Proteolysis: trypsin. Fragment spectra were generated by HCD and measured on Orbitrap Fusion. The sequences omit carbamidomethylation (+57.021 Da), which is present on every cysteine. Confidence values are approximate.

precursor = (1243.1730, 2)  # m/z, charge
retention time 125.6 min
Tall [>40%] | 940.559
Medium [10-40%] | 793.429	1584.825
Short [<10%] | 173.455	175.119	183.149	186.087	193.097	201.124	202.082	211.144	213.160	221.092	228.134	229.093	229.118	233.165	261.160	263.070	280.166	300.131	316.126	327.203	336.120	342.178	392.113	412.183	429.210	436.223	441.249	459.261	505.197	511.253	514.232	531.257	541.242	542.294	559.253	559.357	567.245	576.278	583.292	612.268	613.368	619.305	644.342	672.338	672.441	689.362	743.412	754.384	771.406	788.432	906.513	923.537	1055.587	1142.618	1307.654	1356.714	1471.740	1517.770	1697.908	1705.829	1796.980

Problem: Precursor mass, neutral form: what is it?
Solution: 2484.331 Da = 2 × (m/z − 1.00728).

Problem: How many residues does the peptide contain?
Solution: It contains 23 residues.

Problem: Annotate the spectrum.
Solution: 175.119 is y1+, 559.357 is y5+, 672.441 is y6+, 940.559 is y9+, 1055.587 is y10+, 1142.618 is y11+, 1356.714 is y13+, 1471.740 is y14+, 1584.825 is y15+, 1697.908 is y16+, 1796.980 is y17+, 261.160 is b2+, 576.278 is b5+, 689.362 is b6+, 788.432 is b7+, 923.537 is y9-NH3+, 559.253 is b5-NH3+, 672.338 is b6-NH3+, 771.406 is b7-NH3+, 233.165 is a2+, 201.124 is int(LS), 202.082 is int(SN), 213.160 is int(LV), 228.134 is int(NL), 229.093 is int(NN), 229.118 is int(LD), 316.126 is int(SNN), 327.203 is int(NLV), 342.178 is int(NNL), 429.210 is int(LSNN), 441.249 is int(NNLV)

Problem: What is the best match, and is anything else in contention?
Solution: FLSNNLVILDDVSDPGNLGTIIR
Posterior probability: 99%